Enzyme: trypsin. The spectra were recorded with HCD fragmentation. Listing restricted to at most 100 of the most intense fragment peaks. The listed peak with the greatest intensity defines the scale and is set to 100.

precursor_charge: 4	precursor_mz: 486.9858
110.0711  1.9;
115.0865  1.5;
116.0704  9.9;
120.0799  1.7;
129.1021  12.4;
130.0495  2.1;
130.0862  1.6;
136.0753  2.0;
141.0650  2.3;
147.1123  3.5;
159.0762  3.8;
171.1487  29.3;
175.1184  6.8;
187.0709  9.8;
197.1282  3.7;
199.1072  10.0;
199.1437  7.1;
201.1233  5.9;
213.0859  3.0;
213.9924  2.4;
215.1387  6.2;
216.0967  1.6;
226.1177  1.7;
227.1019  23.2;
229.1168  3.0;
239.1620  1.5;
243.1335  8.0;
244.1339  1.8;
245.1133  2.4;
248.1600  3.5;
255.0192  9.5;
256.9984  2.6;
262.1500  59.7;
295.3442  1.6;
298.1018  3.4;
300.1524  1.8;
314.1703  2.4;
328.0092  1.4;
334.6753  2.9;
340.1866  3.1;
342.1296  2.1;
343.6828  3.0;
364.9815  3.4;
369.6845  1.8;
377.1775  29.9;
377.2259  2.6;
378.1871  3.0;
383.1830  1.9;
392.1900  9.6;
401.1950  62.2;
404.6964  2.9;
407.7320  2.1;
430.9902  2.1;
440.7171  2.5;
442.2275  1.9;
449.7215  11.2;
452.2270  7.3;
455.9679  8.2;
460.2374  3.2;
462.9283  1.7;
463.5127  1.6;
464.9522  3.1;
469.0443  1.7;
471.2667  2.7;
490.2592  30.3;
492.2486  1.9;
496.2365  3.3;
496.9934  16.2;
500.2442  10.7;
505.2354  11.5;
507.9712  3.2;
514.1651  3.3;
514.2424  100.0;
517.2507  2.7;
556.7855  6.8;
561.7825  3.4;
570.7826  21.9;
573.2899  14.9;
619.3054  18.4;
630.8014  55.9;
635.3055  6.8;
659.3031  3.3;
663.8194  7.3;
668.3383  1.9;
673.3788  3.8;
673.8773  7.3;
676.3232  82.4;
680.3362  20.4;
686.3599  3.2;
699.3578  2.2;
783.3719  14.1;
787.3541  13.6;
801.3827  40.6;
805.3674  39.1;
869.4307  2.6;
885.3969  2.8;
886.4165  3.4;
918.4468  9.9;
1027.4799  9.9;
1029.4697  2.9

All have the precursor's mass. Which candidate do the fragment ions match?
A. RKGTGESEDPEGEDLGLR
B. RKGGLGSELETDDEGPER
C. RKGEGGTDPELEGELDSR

C = RKGEGGTDPELEGELDSR.

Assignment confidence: near certain, 99%
Peak annotations: internal-GT-H2O = 141.07 | internal-GT = 159.08 | y1 = 175.12 | internal-GE = 187.07 | internal-PE-CO = 199.11 | internal-LD-CO = 201.12 | internal-DP = 213.09 | internal-EL-CO = 215.14 | internal-GGT = 216.10 | internal-PE = 227.10 | internal-LD = 229.12 | internal-EL = 243.13 | y2 = 262.15 | b9^3 = 300.15 | b7-H2O^2 = 334.68 | internal-PEL = 340.19 | internal-DPE = 342.13 | b7^2 = 343.68 | y3 = 377.18 | b8-H2O^2 = 392.19 | b8^2 = 401.20 | b9-H2O^2 = 440.72 | b9^2 = 449.72 | b4 = 471.27 | y4 = 490.26 | b10-H2O^2 = 505.24 | b10^2 = 514.24 | b11-H2O^2 = 561.78 | b11^2 = 570.78 | y5 = 619.31 | b12^2 = 635.31 | y6-NH3 = 659.30 | b13^2 = 663.82 | b7-H2O = 668.34 | y6 = 676.32 | b7 = 686.36 | b8-H2O = 783.37 | y7-H2O = 787.35 | b8 = 801.38 | y7 = 805.37 | y8 = 918.45 | b10 = 1027.48